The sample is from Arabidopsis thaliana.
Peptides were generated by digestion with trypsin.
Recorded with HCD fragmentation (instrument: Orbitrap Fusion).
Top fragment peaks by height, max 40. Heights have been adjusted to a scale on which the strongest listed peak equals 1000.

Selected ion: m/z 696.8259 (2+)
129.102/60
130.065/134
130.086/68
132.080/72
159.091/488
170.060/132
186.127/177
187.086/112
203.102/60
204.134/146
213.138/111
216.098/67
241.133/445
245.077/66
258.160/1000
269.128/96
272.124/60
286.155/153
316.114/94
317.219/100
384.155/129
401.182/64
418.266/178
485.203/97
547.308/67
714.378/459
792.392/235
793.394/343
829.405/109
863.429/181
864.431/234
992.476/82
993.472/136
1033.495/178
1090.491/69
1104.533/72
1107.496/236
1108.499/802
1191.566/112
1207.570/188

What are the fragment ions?
204.134 [y2 +GK], 317.219 [y3 +L], 418.266 [y4 +T], 547.308 [y5 +E], 792.392 [y8 +GGM], 863.429 [y9 +A], 992.476 [y10 +E], 1107.496 [y11 +D], 286.155 [b2 +WV], 401.182 [b3 +D], 129.102 [y1-H2O], 130.086 [y1-NH3], 258.160 [a2], 245.077 [int(DE)], 316.114 [int(DEA)], 159.091 [imm W]

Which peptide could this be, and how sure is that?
{"WVDEAGGMETLGK": "99%"}

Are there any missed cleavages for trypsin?
No.